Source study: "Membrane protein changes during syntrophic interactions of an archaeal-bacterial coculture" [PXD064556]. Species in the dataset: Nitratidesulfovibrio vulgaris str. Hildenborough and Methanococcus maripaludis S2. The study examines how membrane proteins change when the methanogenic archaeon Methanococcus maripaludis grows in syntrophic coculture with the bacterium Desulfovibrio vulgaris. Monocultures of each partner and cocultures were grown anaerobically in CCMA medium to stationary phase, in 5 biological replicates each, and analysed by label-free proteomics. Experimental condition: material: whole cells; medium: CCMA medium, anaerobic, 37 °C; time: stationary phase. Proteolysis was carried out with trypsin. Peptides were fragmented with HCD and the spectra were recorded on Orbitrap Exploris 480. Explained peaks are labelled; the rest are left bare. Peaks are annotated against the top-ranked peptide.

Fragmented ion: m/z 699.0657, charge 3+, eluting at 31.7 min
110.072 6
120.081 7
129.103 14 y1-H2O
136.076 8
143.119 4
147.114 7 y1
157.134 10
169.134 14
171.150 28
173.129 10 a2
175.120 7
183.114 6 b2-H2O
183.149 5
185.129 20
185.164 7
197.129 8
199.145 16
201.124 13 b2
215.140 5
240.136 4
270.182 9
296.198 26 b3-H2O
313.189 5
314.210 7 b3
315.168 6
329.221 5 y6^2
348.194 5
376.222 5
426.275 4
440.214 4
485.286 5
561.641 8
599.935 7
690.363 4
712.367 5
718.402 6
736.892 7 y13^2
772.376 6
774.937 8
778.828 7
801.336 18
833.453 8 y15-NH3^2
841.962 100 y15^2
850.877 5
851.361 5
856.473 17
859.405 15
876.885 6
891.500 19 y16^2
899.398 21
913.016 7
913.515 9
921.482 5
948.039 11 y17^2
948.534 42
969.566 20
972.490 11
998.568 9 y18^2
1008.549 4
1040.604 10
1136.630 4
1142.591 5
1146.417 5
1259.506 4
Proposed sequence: VTIVPINEEERASIINGLK
Match probability: 85%
Next best: VTIVPINEEERASILNGLK [5%]
Modified residues: none
Elemental formula: C92H159N25O30
Monoisotopic mass: 2094.1685 Da
Precursor mass error: +3.2 ppm
Share of listed intensity explained: 35%
Cleavages seen: 7 of 18
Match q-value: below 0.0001
Taxon: Methanococcus maripaludis
Residues the ladder does not order: P5-I6, N7-S13, I14-L18